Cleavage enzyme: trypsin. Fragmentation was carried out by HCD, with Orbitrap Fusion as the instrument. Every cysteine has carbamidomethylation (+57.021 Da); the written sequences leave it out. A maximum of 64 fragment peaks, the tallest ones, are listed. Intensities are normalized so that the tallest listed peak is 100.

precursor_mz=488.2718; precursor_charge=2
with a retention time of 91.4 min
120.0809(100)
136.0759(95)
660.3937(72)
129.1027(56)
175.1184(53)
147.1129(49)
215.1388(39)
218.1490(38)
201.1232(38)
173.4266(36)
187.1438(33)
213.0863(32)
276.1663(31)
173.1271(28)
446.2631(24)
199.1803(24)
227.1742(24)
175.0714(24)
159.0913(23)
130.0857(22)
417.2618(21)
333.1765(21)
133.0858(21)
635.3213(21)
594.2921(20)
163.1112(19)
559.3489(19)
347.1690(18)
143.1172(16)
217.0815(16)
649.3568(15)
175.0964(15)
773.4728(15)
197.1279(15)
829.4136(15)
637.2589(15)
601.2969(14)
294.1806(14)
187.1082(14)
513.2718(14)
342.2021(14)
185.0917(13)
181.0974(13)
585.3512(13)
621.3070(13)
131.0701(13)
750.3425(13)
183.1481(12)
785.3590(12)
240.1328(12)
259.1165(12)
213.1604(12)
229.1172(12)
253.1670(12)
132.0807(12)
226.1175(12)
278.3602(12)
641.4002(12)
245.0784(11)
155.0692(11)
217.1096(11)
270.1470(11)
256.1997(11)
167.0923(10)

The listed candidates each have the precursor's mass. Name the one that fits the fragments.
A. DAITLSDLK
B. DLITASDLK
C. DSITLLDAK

Final answer: C, DSITLLDAK.

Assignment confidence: very high
Peaks accounted for: 129.10 -> y1-H2O | 130.09 -> y1-NH3 | 147.11 -> y1 | 175.07 -> a2 | 201.12 -> y2-NH3 | 218.15 -> y2 | 333.18 -> y3 | 342.20 -> int(LLD) | 446.26 -> y4 | 559.35 -> y5 | 660.39 -> y6 | 773.47 -> y7